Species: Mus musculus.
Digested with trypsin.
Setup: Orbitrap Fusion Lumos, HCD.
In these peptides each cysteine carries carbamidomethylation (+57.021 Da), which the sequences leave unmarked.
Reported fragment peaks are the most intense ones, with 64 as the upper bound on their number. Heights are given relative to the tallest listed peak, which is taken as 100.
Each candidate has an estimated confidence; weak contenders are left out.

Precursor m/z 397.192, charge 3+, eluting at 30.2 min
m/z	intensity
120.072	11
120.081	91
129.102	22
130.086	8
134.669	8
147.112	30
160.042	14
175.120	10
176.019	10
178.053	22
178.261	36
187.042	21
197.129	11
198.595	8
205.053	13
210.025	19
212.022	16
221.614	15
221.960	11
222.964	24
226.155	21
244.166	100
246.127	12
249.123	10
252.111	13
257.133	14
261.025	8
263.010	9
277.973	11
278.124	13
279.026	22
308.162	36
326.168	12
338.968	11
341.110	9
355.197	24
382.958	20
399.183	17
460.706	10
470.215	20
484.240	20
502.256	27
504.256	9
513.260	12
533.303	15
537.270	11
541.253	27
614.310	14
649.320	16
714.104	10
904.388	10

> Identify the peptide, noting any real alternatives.
GGHFAAFEEPK [firm, 99%]

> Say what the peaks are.
244.166 y2 | 120.081 immonium F | 147.112 y1 | 541.253 b6 | 502.256 y4 | 355.197 y3-H2O | 129.102 y1-H2O | 226.155 y2-H2O | 484.240 y4-H2O | 470.215 b5 | 399.183 b4 | 649.320 y5 | 252.111 b3 | 513.260 a6 | 130.086 y1-NH3